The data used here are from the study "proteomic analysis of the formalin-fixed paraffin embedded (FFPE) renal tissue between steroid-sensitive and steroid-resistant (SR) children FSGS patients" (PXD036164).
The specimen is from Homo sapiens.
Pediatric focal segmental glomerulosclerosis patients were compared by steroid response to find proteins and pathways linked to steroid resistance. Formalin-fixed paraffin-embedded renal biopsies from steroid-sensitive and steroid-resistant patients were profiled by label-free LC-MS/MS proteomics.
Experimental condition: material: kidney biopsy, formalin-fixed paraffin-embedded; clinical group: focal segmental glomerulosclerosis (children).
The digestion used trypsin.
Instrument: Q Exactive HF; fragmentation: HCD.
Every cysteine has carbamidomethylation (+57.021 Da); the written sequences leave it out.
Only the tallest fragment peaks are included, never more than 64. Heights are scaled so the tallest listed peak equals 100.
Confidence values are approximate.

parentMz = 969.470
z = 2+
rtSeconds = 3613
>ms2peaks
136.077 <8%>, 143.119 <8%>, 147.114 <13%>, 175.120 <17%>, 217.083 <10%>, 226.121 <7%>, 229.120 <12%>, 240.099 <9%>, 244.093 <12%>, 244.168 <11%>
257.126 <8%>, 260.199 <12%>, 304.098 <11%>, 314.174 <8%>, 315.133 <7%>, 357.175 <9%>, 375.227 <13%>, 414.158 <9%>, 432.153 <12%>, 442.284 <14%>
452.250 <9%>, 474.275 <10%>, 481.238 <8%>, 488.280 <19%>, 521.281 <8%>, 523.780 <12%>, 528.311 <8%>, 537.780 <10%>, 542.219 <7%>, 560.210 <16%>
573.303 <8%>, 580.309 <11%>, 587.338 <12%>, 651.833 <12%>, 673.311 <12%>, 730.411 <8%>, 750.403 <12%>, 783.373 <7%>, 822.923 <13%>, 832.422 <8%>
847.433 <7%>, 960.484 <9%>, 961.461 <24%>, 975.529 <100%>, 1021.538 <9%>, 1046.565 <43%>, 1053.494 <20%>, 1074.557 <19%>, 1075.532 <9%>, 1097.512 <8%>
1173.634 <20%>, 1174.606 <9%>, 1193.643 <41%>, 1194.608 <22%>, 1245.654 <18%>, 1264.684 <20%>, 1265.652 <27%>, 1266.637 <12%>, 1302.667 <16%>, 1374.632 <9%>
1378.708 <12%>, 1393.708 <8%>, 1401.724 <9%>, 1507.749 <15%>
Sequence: [+27.9949]-M[+15.9949]QQQLDEYQELLDIK (40%); or none of these (60%)
Neutral mass: 1936.925 Da
Peak identities:
| m/z | ion |
|---|---|
| 136.077 | imm. Y |
| 147.114 | y1 |
| 240.099 | b2-CH4SO |
| 260.199 | y2 |
| 304.098 | b2 |
| 375.227 | y3 |
| 432.153 | b3 |
| 560.210 | b4 |
| 673.311 | b5 |
| 1021.538 | y8 |
| 1265.652 | y10 |
| 1378.708 | y11 |